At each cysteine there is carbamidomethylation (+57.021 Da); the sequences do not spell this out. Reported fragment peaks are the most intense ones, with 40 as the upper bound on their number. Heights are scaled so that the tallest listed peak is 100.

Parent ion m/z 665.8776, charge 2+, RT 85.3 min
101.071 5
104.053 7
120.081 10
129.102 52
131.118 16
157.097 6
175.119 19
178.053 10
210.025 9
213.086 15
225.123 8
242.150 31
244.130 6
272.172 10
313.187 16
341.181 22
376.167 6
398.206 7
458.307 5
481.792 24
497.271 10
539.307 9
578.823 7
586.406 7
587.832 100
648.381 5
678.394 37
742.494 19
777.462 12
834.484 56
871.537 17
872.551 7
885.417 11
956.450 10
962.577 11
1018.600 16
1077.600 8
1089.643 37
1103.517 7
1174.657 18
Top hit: GVPDKGVGYGLLR
Certainty: almost certain, 99%
PTMs: none | Chemical formula: C60H99N17O17 | Calculated mass: 1329.7405 Da | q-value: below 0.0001 | Species: Pseudomonas aeruginosa | Observed mass: 1329.741 Da
Explained peaks:
101.071 5 ?
104.053 7 ?
120.081 10 ?
129.102 52 a2
131.118 16 ?
157.097 6 b2
175.119 19 y1
178.053 10 ?
210.025 9 ?
213.086 15 int PD
225.123 8 ?
242.150 31 ?
244.130 6 int DK
272.172 10 ?
313.187 16 ?
341.181 22 int PDK
376.167 6 ?
398.206 7 int PDKG
458.307 5 y4
481.792 24 y9++
497.271 10 b5
539.307 9 y10++
578.823 7 b12++
586.406 7 ?
587.832 100 y11++
648.381 5 ?
678.394 37 y6
742.494 19 ?
777.462 12 y7
834.484 56 y8
871.537 17 ?
872.551 7 ?
885.417 11 ?
956.450 10 ?
962.577 11 y9
1018.600 16 ?
1077.600 8 y10
1089.643 37 ?
1103.517 7 ?
1174.657 18 y11

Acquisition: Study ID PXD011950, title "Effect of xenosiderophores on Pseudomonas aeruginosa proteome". Sampled organism(s): Pseudomonas aeruginosa PAO1. Cells lysed by sonication; protein precipitated with ammonium acetate in methanol, reduced, alkylated and digested with trypsin; nanoLC-MS/MS on an EASY-nLC 1000 with a Q Exactive Plus, label-free shotgun proteomics. Sample details: strain: PAO1; material: cell lysate; medium: iron-starvation medium. Digested with trypsin.